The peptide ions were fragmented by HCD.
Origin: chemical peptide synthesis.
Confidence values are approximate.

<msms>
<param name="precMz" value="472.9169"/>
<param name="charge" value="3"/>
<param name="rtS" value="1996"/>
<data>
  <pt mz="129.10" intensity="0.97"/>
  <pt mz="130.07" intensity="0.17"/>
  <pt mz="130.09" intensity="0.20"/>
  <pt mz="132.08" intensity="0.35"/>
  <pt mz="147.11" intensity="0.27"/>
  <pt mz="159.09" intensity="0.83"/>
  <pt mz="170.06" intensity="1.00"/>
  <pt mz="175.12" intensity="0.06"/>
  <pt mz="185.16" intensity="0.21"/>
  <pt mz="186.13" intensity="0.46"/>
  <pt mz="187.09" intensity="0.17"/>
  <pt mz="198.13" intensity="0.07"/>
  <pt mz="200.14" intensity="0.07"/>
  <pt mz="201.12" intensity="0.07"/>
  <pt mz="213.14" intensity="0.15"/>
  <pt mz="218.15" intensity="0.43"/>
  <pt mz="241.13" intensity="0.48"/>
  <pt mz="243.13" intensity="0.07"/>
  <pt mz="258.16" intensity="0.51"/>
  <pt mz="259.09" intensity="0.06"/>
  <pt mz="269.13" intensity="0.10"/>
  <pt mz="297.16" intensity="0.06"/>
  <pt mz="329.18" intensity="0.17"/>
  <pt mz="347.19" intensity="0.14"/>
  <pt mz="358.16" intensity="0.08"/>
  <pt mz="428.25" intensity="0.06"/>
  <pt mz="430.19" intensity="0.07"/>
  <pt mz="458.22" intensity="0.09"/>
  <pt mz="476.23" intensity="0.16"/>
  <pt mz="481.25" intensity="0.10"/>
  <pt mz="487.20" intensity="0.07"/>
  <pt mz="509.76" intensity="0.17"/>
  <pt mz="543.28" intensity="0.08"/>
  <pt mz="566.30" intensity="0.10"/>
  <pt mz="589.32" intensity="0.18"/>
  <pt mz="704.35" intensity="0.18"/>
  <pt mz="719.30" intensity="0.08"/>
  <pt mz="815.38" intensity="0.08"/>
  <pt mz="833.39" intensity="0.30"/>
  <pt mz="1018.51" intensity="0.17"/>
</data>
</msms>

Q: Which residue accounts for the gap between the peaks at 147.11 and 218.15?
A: Subtraction gives 71.04, which matches the residue mass of alanine (A) (71.04).

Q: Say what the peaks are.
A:
y1: 147.11
y2: 218.15
y3: 347.19
y4: 476.23
y5: 589.32
y6: 704.35
y7: 833.39
y8^2: 481.25
y9: 1018.51
y9^2: 509.76
y10^2: 566.30
y1-H2O: 129.10
y1-NH3: 130.09
y2-H2O: 200.14
y2-NH3: 201.12
y3-H2O: 329.18
y4-H2O: 458.22
y7-H2O: 815.38
a2: 258.16
int GK: 186.13
int LE: 243.13
int EE: 259.09
int EDL: 358.16
int LGKE: 428.25
int GKED: 430.19
int EDLE: 487.20
imm W: 159.09

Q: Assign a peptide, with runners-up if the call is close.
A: WVLGKEDLEEAK, almost certain, 99%

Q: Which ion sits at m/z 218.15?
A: That's y2 at m/z 218.15, in other words the last 2 residues (AK), charge 1+.

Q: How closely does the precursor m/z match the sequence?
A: The error is -0.5 ppm relative to the theoretical m/z of 472.9172.